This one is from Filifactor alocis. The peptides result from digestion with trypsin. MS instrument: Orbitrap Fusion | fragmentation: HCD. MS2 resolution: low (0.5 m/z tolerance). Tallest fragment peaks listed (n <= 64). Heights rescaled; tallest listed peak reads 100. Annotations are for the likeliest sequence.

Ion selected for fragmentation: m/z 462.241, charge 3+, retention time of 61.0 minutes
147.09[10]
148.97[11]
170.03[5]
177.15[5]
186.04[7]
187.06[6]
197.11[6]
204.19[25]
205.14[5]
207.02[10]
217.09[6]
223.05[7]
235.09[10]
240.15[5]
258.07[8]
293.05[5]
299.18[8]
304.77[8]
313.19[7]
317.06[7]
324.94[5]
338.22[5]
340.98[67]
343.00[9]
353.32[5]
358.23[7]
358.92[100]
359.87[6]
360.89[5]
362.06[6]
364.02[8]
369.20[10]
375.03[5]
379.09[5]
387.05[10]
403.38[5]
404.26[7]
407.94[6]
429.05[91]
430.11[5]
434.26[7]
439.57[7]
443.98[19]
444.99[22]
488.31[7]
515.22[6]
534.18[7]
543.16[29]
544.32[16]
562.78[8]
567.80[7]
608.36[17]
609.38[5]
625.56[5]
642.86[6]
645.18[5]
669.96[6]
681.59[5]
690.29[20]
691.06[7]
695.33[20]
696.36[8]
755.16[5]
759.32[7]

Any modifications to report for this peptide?
No modifications to list.

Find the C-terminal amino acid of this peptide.
Residue: lysine (K).

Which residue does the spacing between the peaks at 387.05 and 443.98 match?
Between the peaks lies a gap of 56.93, matching glycine (G), for which the residue mass is 57.02.

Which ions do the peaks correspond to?
147.09 -> y1; 204.19 -> y2; 317.06 -> y3; 404.26 -> y4; 608.36 -> y6; 304.77 -> y6^2; 695.33 -> y7; 258.07 -> b2; 387.05 -> b3; 443.98 -> b4; 543.16 -> b5; 690.29 -> b6; 369.20 -> b3-18; 358.92 -> a3; 609.38 -> y6 M+1; 696.36 -> y7 M+1

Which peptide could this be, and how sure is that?
KEEGVFSFGSIGK
Assignment confidence: 99%

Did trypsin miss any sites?
The count is 1, after K1.

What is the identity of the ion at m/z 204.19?
m/z 204.19, ion y2, the last 2 residues (GK), charge 1+.

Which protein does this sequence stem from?
Peptidase, M20/M25/M40 family (HMPREF0389_01356, D6GTB8), residues 207 to 219.

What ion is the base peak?
At m/z 358.92: a3, corresponding to the first 3 residues (KEE), charge 1+, minus CO.